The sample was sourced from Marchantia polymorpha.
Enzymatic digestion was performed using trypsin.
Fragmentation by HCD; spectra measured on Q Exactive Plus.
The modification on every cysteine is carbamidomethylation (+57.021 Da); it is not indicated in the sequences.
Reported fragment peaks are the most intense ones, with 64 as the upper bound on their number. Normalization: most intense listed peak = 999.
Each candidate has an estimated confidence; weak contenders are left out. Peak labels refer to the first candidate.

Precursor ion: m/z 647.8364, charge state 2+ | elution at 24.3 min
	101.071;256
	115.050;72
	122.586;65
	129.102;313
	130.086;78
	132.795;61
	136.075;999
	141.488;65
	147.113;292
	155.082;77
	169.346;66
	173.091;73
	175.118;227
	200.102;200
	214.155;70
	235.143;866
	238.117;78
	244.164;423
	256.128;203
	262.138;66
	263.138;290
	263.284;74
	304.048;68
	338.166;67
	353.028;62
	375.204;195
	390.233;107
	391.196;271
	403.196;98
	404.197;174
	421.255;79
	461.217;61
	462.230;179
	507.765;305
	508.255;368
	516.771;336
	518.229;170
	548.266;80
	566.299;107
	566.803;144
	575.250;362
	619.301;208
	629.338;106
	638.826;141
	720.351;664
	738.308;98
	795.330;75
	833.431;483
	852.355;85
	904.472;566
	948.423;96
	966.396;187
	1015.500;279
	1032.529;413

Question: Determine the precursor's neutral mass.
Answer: 1293.658 Da, i.e. (m/z − 1.00728) × 2.

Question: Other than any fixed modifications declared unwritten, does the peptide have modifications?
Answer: No modifications to list.

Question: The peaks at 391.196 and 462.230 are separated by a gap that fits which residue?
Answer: The residue matching the gap of 71.034 is alanine (A), residue mass 71.037.

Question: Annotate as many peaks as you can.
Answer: 147.113 [y1] | 262.138 [y2] | 390.233 [y3] | 619.301 [y6] | 720.351 [y7] | 833.431 [y8] | 904.472 [y9] | 1032.529 [y10] | 516.771 [y10²⁺] | 566.299 [y11²⁺] | 263.138 [b2] | 391.196 [b3] | 462.230 [b4] | 129.102 [y1-H2O] | 130.086 [y1-NH3] | 1015.500 [y10-NH3] | 507.765 [y10-H2O²⁺] | 235.143 [a2] | 638.826 [parent-H2O²⁺] | 115.050 [internal GG] | 200.102 [internal QA] | 101.071 [imm Q] | 136.075 [imm Y] | 566.803 [y11²⁺ isotope]

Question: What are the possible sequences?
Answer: YVQALTGGDKDK
Confidence: almost certain